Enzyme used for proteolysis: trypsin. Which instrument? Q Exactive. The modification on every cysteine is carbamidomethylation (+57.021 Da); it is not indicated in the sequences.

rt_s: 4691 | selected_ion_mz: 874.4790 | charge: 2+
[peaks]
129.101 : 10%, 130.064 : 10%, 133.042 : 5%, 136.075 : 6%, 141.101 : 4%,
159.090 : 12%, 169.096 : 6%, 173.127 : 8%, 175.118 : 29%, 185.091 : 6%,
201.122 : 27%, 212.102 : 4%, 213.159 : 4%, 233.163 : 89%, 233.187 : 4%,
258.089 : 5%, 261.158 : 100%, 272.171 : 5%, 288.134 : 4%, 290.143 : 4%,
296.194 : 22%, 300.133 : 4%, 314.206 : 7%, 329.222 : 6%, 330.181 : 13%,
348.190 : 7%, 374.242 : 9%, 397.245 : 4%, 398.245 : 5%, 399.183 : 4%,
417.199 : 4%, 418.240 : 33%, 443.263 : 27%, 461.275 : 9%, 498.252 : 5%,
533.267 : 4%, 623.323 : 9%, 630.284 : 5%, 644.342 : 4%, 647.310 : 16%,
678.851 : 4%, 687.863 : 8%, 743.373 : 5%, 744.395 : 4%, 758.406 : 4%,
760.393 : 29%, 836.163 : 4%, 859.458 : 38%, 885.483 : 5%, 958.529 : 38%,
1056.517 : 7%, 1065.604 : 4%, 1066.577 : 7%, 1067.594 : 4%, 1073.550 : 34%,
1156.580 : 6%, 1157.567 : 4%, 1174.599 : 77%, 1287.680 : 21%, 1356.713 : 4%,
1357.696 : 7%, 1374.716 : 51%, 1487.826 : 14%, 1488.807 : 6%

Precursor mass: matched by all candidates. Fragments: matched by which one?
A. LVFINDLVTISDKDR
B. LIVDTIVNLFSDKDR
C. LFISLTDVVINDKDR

C: LFISLTDVVINDKDR. Matched fragment ions of the b and y series: 5 for A, 4 for B and 18 for C.

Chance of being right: 99%
Matched peaks: int. IS-CO 173.13, y1 175.12, int. IS 201.12, int. VI 213.16, a2 233.16, b2 261.16, y2 290.14, int. ISL-H2O 296.19, int. ISL 314.21, int. FIS-H2O 330.18, int. FIS 348.19, b3 374.24, int. SLTD 417.20, y3 418.24, b4-H2O 443.26, b4 461.28, y4 533.27, y5-NH3 630.28, y11 2+ 644.34, y5 647.31, y12-H2O 2+ 678.85, y12 2+ 687.86, y6-NH3 743.37, y13 2+ 744.40, y6 760.39, y7 859.46, y8 958.53, y9-NH3 1056.52, y9 1073.55, y10-H2O 1156.58, y10-NH3 1157.57, y10 1174.60, y11 1287.68, y12-H2O 1356.71, y12-NH3 1357.70, y12 1374.72